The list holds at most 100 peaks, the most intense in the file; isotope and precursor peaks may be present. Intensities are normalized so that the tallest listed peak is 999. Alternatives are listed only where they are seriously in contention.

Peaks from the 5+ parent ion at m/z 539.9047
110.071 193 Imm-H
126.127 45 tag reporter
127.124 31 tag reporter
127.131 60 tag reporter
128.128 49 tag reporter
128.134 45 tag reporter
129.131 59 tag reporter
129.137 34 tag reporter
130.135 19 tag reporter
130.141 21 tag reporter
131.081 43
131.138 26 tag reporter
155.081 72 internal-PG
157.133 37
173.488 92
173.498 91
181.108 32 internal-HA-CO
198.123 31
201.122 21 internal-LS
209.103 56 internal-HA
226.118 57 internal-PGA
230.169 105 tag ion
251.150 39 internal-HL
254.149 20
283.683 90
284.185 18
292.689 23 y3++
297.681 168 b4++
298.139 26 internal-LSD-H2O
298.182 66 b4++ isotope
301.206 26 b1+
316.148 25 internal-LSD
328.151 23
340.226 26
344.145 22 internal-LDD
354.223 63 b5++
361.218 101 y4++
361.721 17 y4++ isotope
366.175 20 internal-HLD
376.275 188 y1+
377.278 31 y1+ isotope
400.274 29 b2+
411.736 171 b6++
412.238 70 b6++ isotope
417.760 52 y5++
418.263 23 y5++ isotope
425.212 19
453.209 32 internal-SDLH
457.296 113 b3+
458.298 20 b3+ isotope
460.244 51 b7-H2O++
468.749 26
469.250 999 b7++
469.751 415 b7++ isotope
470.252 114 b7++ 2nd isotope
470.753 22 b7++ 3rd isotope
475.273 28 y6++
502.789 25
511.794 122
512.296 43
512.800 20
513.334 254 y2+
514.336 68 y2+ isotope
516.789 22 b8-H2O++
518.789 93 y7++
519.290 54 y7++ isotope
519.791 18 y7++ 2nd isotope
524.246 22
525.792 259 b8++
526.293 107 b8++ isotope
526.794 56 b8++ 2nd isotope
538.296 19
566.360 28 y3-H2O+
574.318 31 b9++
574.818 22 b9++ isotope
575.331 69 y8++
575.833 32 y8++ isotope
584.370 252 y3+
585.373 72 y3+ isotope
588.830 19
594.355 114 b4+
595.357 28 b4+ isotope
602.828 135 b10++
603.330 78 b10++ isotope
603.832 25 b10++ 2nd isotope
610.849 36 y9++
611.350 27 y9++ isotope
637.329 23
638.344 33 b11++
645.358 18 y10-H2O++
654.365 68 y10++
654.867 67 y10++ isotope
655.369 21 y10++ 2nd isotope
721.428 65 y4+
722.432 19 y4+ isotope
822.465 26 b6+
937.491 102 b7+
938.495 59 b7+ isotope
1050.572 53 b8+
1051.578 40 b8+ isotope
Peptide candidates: {"(tmt)-AVGHLDDLPGALSALSDLHAHK(tmt)": 0.99}
Elemental formula: C114[13C]8H197N31[15N]2O35
Intensity explained: 89%
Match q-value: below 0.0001
Precursor neutral mass: 2694.487 Da

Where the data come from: The sample derives from Sus scrofa domesticus. Recorded for this sample: strain: Large White; material: myocardial tissue. Digestion: trypsin. Mass spectrometer: Orbitrap Fusion. Fragmentation method: HCD.